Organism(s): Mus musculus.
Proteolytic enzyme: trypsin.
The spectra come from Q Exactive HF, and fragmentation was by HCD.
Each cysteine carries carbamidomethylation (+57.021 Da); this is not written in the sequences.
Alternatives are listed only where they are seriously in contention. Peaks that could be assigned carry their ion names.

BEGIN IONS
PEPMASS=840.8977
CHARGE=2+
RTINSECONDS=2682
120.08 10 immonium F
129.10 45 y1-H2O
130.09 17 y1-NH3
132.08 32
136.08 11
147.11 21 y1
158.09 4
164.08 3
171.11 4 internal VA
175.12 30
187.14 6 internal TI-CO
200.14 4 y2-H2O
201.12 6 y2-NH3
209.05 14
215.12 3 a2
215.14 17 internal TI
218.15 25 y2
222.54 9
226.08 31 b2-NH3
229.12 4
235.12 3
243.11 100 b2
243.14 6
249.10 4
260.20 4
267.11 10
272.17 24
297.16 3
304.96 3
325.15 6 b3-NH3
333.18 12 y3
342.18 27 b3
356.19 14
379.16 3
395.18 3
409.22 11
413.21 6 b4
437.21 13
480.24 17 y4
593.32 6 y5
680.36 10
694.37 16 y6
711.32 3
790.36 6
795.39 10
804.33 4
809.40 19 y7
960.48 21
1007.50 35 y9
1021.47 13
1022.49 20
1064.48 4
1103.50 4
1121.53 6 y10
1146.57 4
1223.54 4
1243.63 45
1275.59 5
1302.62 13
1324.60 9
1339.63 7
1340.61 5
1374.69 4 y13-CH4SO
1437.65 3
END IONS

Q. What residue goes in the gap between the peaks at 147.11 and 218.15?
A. A difference of 71.04 is observed; it matches alanine (A), residue mass 71.04.

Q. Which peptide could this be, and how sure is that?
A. {"NQVAM(ox)NPTN(deam)TIFDAK": 0.99}

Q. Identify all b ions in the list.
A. b2, b3 and b4.

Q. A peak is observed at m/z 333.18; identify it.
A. mz=333.18; ion=y3; description=the last 3 residues (DAK), charge 1+

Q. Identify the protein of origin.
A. Heat shock-related 70 kDa protein 2 (Hspa2, P17156), residues 58 to 72 (not unique: other genes encoding it, 1).